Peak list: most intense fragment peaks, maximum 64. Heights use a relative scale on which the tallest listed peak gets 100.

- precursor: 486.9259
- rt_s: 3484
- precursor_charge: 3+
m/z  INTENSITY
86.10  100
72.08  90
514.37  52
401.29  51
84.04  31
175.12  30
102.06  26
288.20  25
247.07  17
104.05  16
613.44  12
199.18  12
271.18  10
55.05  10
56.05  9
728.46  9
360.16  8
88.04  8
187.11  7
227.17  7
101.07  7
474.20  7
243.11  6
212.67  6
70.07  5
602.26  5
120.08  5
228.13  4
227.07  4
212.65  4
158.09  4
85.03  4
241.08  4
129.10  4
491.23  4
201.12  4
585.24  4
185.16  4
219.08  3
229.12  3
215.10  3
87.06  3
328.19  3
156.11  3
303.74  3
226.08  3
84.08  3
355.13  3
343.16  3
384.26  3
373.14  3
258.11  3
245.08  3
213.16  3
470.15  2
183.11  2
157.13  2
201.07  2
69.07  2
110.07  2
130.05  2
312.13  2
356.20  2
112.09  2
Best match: MDLNQEDVLILR
Est. probability: 0.99
Runners-up: none found
Modified residues: none
Precursor error: +0.7 ppm
Matched intensity: 88%
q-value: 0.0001
Neutral mass: 1457.756 Da
Order not fixed by the main ion series: M1-D2
Explained peaks:
ion	m/z
y1 +R	175.12
y2 +L	288.20
y3 +I	401.29
y4 +L	514.37
y5 +V	613.44
y6 +D	728.46
b2 +MD	247.07
b3 +L	360.16
b4 +N	474.20
b5 +Q	602.26
y1-NH3	158.09
y2-NH3	271.18
y3-NH3	384.26
b5-NH3	585.24
a2	219.08
internal VL-CO	185.16
internal DV-CO	187.11
internal LI-CO	199.18
internal DL-CO	201.12
internal VL	213.16
internal DV	215.10
internal ED-H2O	227.07
internal LI	227.17
internal LN	228.13
internal DL	229.12
internal NQ	243.11
internal ED	245.08
internal QE	258.11
internal DVL	328.19
internal DLN	343.16
internal QED-H2O	355.13
internal LNQ	356.20
internal QED	373.14
imm(V)	72.08
imm(E-H2O)	84.04
imm(L/I)	86.10
imm(N)	87.06
imm(D)	88.04
imm(Q)	101.07
imm(E)	102.06
imm(M)	104.05
imm(R-NH3)	112.09

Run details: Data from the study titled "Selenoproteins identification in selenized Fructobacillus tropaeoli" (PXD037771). The sample was sourced from Fructobacillus tropaeoli. The protein sample was treated with trypsin for digestion. MS2 spectra: HCD, acquired on Q Exactive HF.